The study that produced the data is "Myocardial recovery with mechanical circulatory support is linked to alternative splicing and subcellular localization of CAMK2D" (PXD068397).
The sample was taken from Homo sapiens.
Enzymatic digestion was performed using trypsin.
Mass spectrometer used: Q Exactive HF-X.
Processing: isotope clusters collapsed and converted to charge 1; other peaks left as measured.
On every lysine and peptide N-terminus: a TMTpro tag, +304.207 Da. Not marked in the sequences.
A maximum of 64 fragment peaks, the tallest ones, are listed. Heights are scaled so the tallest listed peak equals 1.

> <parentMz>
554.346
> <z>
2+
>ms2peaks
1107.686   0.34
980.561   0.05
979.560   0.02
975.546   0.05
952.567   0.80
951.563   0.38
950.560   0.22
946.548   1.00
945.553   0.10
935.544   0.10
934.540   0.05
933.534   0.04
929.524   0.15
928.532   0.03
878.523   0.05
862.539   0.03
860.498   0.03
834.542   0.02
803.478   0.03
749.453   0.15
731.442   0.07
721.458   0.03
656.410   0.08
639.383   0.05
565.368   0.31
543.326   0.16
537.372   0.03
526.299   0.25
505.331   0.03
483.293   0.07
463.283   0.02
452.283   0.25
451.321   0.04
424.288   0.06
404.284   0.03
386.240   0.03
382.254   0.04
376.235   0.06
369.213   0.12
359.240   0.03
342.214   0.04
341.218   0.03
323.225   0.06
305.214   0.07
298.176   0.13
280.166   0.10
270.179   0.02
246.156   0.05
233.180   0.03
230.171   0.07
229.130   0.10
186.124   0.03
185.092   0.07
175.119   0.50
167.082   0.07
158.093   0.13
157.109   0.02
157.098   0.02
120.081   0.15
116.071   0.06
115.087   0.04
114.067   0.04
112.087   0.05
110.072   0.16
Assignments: y(1) = 175.119, prec = 1107.686, b(2) = 565.368, b(1) = 452.283, y(5)-NH3 = 526.299, y(5) = 543.326, b(4) = 749.453, imm(F) = 120.081, y(1)-NH3 = 158.093, int(LPS) = 298.176, int(PSLA) = 369.213, int(LPS-H2O) = 280.166, y(2)-NH3 = 229.130, y(6) = 656.410, b(4)-H2O = 731.442, whole tag = 305.214, a(1) = 424.288, y(6)-NH3 = 639.383, imm(R-NH3) = 112.087, y(2) = 246.156, y(3)-NH3 = 342.214, a(2) = 537.372, y(3) = 359.240, b(5) = 862.539, a(4) = 721.458, y(1)-H2O = 157.109, a(5) = 834.542
Proposed sequence: FLPSLAR, 0.95
Formula: C46[13C]7H87N11[15N]2O12
Calculated monoisotopic mass: 1106.6773 Da
Intensity explained: 45%
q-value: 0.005
Protein match: von Willebrand factor A domain-containing protein 8 (VWA8, A3KMH1)
Residues: 689-695
Species: Homo sapiens